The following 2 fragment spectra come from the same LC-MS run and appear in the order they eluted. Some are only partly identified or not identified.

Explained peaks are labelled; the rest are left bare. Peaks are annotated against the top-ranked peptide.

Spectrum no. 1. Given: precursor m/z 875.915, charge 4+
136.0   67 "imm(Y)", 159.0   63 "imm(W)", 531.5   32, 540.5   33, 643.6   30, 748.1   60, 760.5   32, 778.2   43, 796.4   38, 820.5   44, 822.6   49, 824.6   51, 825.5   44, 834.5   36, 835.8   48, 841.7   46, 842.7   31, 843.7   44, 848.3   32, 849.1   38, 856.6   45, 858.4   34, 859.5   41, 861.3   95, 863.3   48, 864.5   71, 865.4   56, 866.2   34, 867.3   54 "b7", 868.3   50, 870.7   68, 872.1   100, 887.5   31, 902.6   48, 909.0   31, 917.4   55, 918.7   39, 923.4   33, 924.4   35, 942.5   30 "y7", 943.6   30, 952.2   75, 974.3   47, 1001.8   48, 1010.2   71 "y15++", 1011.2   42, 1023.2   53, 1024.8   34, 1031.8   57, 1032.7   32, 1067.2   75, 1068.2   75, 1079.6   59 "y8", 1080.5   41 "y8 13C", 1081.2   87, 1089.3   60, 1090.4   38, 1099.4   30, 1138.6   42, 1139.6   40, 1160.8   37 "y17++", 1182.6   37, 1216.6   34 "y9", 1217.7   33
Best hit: [Carbamidomethyl]-YPIEHGIVTNWDDMEKIWHHTFYNELR
Estimated confidence: 0.55
Alternative assignments: YPIEH[Carbamidomethyl]GIVTNWDDMEKIWHHTFYNELR (prob. 0.15)
Positional isomers that this scan does not fully resolve.
Measured neutral mass: 3499.631 Da

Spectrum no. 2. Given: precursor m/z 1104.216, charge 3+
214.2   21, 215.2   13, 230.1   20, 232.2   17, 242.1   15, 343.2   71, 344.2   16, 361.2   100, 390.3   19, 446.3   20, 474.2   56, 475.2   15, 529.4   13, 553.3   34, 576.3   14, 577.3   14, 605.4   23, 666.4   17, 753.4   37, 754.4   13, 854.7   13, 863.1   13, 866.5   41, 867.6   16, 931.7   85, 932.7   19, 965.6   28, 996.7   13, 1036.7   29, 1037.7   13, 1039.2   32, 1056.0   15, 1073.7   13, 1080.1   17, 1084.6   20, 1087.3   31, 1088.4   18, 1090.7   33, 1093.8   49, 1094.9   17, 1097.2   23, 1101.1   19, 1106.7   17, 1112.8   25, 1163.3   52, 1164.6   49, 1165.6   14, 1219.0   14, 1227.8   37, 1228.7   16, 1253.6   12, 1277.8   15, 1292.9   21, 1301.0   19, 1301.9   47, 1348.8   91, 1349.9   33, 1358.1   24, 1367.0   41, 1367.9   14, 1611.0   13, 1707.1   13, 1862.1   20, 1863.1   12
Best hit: no reliable match
Measured neutral mass: 3309.626 Da

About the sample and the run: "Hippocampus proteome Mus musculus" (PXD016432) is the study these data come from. The biological material was derived from Mus musculus. Hippocampus total protein extracted, in-solution digested with trypsin/LysC; nanoLC C18 gradient 3–40% acetonitrile over 50 min, Orbitrap Fusion, data-dependent top-40 CID/HCD; MaxQuant label-free quantification. The peptides result from digestion with trypsin. Instrument = Orbitrap Fusion ETD; fragmentation = HCD. Fragment masses are of low resolution, good to about 0.5 m/z.